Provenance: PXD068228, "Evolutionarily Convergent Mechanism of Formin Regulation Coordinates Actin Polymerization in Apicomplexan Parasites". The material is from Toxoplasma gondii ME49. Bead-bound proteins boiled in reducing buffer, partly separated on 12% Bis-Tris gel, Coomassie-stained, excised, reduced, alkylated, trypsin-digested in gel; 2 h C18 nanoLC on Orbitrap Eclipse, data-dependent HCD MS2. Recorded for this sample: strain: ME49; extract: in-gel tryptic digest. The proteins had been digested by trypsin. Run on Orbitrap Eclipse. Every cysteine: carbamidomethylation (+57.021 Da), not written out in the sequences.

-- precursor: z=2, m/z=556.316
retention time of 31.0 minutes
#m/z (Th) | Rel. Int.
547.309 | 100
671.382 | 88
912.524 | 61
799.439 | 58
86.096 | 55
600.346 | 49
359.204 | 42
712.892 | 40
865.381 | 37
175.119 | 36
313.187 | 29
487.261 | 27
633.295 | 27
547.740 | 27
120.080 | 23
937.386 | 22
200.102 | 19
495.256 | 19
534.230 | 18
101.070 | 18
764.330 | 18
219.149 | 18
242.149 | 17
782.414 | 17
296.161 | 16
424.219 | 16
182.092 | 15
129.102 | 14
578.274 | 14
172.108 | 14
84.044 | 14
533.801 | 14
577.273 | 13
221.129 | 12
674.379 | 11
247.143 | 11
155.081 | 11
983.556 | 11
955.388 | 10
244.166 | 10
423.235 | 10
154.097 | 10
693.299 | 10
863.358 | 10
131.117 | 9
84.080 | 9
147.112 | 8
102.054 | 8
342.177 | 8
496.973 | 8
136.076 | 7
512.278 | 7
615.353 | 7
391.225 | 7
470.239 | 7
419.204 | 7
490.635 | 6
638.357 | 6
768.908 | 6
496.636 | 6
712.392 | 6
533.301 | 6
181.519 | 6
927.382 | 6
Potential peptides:
* QALQALQPSR, almost certain
Molecular formula: C47H82N16O15
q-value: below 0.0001
Protein match: Uncharacterized protein (TGME49_297900, S8GK08)
Protein's organism: Toxoplasma gondii
Assignments: 84.044 (Imm-Q-NH3); 86.096 (Imm-L/I); 101.070 (a1); 172.108 (a2); 175.119 (y1); 182.092 (b2-H2O); 200.102 (b2); 242.149 (internal LQ); 296.161 (b3-NH3); 313.187 (b3); 342.177 (y3-NH3); 359.204 (y3); 423.235 (b4-H2O); 424.219 (b4-NH3); 470.239 (y4-NH3); 487.261 (y4); 495.256 (b5-NH3); 512.278 (b5); 547.309 (precursor-H2O++); 600.346 (y5); 671.382 (y6); 782.414 (y7-NH3); 799.439 (y7); 912.524 (y8); 983.556 (y9)